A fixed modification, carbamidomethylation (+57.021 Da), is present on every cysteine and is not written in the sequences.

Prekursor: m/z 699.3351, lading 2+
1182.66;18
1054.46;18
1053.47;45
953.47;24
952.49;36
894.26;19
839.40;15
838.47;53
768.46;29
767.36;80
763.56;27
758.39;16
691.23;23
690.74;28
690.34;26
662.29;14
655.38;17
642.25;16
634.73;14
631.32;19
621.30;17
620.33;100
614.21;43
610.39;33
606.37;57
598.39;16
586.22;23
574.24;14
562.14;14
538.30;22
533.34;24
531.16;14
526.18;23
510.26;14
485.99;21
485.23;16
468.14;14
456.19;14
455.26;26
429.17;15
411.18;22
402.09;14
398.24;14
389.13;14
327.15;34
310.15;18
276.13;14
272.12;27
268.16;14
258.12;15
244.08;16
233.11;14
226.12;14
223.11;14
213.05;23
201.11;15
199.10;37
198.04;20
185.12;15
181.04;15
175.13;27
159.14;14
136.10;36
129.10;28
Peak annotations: 175.13 [y1]; 533.34 [y5]; 620.33 [y6]; 767.36 [y7]; 838.47 [y8]; 952.49 [y9]; 1053.47 [y10]; 1182.66 [y11]; 631.32 [b6]; 198.04 [b2-H2O]; 199.10 [b2-NH3]; 327.15 [b3-H2O]; 429.17 [b4-NH3]; 614.21 [b6-NH3]; 690.34 [parent-H2O 2+]; 621.30 [y6 isotope]; 768.46 [y7 isotope]; 839.40 [y8 isotope]; 953.47 [y9 isotope]; 1054.46 [y10 isotope]
Candidates:
1) QSETNAFSSLASR (confidence 0.99)
Molecular formula: C57H92N18O23 | Bond coverage: 8 of 12 | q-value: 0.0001 | Source protein: CHAT domain-containing protein (Tery_2236, Q112V9) | Position in protein: 283-295 | Protein's organism: Trichodesmium erythraeum | Neutral mass: 1396.656 Da

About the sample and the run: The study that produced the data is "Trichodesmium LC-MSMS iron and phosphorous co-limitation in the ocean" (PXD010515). The sample was taken from Trichodesmium erythraeum IMS101. Cleavage enzyme: trypsin. These spectra were measured on Orbitrap Fusion. Fragment m/z values are accurate only to about 0.5.